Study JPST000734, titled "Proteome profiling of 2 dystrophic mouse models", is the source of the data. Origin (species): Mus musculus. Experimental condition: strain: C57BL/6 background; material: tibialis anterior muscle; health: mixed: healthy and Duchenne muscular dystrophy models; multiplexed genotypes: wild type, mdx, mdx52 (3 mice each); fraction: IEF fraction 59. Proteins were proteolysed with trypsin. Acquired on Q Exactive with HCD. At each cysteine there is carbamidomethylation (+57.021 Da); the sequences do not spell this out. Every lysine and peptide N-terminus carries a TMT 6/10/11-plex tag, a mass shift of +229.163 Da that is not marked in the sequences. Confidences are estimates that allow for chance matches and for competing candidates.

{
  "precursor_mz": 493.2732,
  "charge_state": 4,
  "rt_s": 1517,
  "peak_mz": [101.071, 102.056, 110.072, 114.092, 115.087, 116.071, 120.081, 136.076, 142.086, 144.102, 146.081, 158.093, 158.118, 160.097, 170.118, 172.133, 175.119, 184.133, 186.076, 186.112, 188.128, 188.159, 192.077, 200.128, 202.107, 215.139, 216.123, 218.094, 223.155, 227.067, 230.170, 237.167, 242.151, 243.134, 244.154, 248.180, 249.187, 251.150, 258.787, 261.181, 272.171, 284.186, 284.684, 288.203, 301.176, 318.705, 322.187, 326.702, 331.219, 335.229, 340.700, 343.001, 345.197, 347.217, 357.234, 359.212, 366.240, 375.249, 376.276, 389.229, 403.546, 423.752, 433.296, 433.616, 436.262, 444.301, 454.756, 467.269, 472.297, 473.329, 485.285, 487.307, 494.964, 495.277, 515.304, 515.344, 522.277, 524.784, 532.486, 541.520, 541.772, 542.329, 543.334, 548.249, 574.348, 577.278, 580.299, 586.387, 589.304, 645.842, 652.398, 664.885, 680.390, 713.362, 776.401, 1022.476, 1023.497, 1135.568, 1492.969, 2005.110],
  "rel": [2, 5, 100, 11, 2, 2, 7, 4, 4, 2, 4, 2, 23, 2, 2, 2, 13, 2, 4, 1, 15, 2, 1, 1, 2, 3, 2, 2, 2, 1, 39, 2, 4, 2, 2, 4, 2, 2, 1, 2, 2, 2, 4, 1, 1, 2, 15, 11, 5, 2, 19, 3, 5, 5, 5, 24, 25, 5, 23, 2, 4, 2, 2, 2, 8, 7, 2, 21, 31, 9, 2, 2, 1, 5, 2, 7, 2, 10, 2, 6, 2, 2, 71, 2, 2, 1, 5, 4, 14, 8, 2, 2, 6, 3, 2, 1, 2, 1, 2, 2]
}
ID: ELAHLEDSDQARK [secure, 99%]
Molecular formula: C78[13C]8H142N22[15N]2O28
Mass error: +0.1 ppm
Matched intensity: 65%
Taxon: Mus musculus
Order not fixed by the main ion series: Q10-R12
Annotated peaks: 110.07 = Imm-H; 543.33 = b(3); 230.17 = tag ion; 472.30 = b(2); 366.24 = y(4)++; 359.21 = b(1); 376.28 = y(1); 467.27 = y(6)++; 340.70 = b(4)++; 322.19 = internal LAH; 589.30 = y(8)++; 524.78 = y(7)++; 645.84 = y(9)++; 444.30 = a(2); 515.34 = a(3); 680.39 = b(4); 580.30 = y(8)-H2O++; 102.06 = Imm-E; 331.22 = a(1); 586.39 = y(3)-NH3; 215.14 = internal LE-CO; 101.07 = Imm-Q; 652.40 = a(4); 243.13 = internal LE; 223.16 = internal HL-CO; 251.15 = internal HL; 423.75 = y(5)++